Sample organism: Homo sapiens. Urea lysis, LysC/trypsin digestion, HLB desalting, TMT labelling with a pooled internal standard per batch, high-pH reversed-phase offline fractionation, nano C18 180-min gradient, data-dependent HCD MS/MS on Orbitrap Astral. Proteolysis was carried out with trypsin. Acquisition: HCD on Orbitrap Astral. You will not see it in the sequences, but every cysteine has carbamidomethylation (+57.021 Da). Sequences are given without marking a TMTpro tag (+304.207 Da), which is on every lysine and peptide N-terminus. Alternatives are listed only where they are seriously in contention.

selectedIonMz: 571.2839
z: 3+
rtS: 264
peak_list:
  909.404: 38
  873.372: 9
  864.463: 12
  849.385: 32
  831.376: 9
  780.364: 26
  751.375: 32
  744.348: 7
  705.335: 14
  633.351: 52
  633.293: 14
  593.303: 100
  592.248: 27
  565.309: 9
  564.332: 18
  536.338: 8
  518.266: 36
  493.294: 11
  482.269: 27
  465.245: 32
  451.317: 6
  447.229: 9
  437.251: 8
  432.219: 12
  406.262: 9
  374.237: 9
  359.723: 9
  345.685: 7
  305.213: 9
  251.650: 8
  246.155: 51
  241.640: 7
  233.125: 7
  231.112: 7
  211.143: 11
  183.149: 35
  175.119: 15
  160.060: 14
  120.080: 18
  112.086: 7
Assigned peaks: [(112.086, "R-NH3 immonium"), (120.080, "F immonium"), (175.119, "y_1"), (305.213, "whole tag"), (437.251, "a_1"), (447.229, "y_4"), (465.245, "b_1"), (518.266, "y_5"), (565.309, "a_2"), (593.303, "b_2"), (633.293, "y_6"), (780.364, "y_7"), (909.404, "y_8")]
Top hit: CQPIEFDATGNR [almost certain, 99%]
Elemental formula: C66[13C]7H115N19[15N]2O24S
Calculated mass: 1710.8320 Da
Mass error: -1.2 ppm
Matched intensity: 42%
Taxon: Homo sapiens
Residues the ladder does not order: P3-I4, T9-N11